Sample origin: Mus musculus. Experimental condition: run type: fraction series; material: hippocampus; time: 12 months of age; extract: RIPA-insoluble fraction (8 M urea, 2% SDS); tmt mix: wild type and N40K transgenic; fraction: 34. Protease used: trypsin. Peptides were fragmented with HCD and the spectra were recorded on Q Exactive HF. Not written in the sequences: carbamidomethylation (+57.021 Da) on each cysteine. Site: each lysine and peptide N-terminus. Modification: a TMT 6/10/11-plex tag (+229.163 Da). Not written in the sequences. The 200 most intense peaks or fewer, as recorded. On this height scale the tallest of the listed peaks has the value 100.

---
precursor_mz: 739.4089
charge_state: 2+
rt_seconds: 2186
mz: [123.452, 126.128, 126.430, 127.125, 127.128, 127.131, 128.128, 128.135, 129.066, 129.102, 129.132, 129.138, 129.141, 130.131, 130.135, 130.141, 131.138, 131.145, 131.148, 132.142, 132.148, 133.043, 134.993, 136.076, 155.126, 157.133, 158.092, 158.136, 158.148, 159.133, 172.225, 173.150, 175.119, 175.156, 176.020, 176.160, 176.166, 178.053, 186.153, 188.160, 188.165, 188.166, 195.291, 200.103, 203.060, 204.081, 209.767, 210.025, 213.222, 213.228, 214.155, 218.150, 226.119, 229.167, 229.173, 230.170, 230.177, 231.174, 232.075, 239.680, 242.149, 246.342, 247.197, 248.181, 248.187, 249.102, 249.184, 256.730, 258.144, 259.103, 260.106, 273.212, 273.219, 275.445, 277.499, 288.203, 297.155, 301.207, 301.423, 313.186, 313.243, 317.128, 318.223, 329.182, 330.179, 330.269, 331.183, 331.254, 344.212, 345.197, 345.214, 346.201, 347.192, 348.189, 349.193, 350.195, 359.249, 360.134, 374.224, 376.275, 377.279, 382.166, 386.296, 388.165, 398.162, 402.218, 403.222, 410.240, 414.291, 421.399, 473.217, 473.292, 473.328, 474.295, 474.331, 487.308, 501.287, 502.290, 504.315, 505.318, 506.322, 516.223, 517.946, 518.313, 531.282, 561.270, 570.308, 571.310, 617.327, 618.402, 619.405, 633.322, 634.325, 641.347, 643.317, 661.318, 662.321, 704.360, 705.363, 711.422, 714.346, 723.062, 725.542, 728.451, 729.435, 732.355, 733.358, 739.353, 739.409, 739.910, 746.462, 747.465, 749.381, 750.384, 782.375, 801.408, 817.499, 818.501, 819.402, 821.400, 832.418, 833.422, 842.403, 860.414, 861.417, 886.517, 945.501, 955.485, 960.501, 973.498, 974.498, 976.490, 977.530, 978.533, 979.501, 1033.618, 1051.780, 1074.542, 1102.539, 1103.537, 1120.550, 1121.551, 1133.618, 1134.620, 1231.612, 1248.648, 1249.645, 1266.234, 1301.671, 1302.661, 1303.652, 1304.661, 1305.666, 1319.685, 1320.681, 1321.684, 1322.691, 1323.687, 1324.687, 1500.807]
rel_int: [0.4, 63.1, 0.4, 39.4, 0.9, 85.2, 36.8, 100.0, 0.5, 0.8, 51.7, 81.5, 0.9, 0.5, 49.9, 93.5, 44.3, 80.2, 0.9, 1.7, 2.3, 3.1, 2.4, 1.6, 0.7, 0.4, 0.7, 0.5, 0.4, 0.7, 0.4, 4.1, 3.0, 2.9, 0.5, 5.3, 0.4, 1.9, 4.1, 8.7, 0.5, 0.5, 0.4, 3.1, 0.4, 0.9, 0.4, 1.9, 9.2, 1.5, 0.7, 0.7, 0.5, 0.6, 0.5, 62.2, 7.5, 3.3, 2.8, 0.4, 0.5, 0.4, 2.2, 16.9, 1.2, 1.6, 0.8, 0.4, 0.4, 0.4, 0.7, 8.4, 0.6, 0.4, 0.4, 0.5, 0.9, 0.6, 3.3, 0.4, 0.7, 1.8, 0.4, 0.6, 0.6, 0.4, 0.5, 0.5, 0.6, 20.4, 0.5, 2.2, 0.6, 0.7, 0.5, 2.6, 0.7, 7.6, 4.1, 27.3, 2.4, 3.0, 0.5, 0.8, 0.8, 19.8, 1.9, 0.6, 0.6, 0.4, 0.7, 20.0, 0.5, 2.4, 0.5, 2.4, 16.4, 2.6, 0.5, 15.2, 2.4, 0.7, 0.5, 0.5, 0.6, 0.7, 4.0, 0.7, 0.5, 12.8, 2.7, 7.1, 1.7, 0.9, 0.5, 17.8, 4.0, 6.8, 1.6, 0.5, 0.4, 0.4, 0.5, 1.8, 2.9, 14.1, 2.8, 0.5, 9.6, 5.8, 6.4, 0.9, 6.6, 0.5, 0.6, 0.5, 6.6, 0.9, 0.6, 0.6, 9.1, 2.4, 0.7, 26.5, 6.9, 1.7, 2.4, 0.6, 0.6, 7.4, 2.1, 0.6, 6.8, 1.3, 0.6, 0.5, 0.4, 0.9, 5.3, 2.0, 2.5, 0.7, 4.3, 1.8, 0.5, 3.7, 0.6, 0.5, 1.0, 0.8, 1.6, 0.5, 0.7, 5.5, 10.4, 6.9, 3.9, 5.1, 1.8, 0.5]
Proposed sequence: DGVCAQIEK
Confidence in the match: very strong, 99%
Precursor error: +1.4 ppm | Share of listed intensity explained: 86% | Cleavages seen: 8 of 8 | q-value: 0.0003 | From protein: CaM kinase-like vesicle-associated protein (Camkv, Q3UHL1) | Position in protein: 298-306 | Species: Mus musculus | Order not shown by the fragments: none
Peak identities: [(128.135, "tag reporter"), (130.141, "tag reporter"), (127.131, "tag reporter"), (129.138, "tag reporter"), (131.145, "tag reporter"), (126.128, "tag reporter"), (230.170, "whole tag"), (129.132, "tag reporter"), (130.135, "tag reporter"), (131.138, "tag reporter"), (127.125, "tag reporter"), (128.128, "tag reporter"), (376.275, "y1+"), (860.414, "b6+"), (345.197, "b1+"), (473.292, "a3+"), (402.218, "b2+"), (661.318, "b4+"), (501.287, "b3+"), (505.318, "y2+"), (732.355, "b5+"), (618.402, "y3+"), (739.409, "p++"), (832.418, "a6+"), (360.134, "int CAQ"), (973.498, "b7+"), (633.322, "a4+"), (861.417, "b6+ isotope"), (704.360, "a5+"), (977.530, "y6+"), (817.499, "y5+"), (746.462, "y4+"), (739.910, "p++ isotope"), (1102.539, "b8+"), (1133.618, "y8+"), (374.224, "a2+"), (662.321, "b4+ isotope"), (231.174, "whole tag isotope"), (200.103, "int AQ"), (133.043, "C(cam) immonium"), (729.435, "y4-NH3+"), (733.358, "b5+ isotope"), (232.075, "int CA"), (619.405, "y3+ isotope"), (502.290, "b3+ isotope"), (833.422, "a6+ isotope"), (945.501, "a7+"), (377.279, "y1+ isotope"), (474.295, "a3+ isotope"), (487.308, "y2-H2O+"), (506.322, "y2+ isotope"), (132.148, "tag reporter isotope"), (346.201, "b1+ isotope"), (974.498, "b7+ isotope"), (1103.537, "b8+ isotope"), (403.222, "b2+ isotope"), (1134.620, "y8+ isotope"), (728.451, "y4-H2O+"), (317.128, "int GVC"), (132.142, "tag reporter isotope"), (634.325, "a4+ isotope"), (705.363, "a5+ isotope"), (978.533, "y6+ isotope"), (747.465, "y4+ isotope"), (127.128, "tag reporter"), (818.501, "y5+ isotope"), (129.141, "tag reporter"), (131.148, "tag reporter"), (1074.542, "a8+"), (204.081, "int CA-CO"), (388.165, "int GVCA"), (260.106, "int VC"), (359.249, "y1-NH3+"), (842.403, "b6-H2O+"), (473.217, "int CAQI"), (214.155, "int QI-CO"), (960.501, "y6-NH3+"), (955.485, "b7-H2O+"), (130.131, "tag reporter"), (242.149, "int QI"), (313.186, "int AQI"), (714.346, "b5-H2O+")]